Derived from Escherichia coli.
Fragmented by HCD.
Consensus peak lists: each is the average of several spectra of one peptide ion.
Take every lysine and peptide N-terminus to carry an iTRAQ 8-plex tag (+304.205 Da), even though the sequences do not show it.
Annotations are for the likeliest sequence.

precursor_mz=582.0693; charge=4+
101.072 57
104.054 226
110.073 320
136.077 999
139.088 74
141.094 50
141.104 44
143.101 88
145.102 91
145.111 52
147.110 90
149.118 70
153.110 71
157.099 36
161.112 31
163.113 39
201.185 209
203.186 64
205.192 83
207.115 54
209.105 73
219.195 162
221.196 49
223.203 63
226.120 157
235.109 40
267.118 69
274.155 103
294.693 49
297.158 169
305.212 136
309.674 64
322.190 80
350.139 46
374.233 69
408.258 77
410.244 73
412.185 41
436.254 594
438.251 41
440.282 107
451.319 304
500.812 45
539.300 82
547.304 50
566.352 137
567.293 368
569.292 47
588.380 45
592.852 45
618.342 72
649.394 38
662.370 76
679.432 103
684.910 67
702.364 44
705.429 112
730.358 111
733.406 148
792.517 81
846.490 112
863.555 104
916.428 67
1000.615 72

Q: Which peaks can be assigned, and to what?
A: Imm-Q = 101.072, Imm-M = 104.054, Imm-H = 110.073, Imm-Y = 136.077, internal YA-CO = 207.115, internal HA = 209.105, internal PQ = 226.120, internal YA = 235.109, internal PQA = 297.158, cleaved tag = 305.212, internal ALH = 322.190, internal YAD = 350.139, a1 = 408.258, internal PQAL = 410.244, internal ADPQ = 412.185, b1 = 436.254, y1 = 451.319, y6++ = 500.812, a2 = 539.300, internal PQALH = 547.304, y2 = 566.352, b2 = 567.293, internal PQALHA = 618.342, y3 = 679.432, a3 = 702.364, y10++ = 705.429, b3 = 730.358, y4 = 792.517, y5 = 863.555, b5 = 916.428, y6 = 1000.615

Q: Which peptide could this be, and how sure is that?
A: MMYADPQALHALLDK
Confidence in the match: 0.99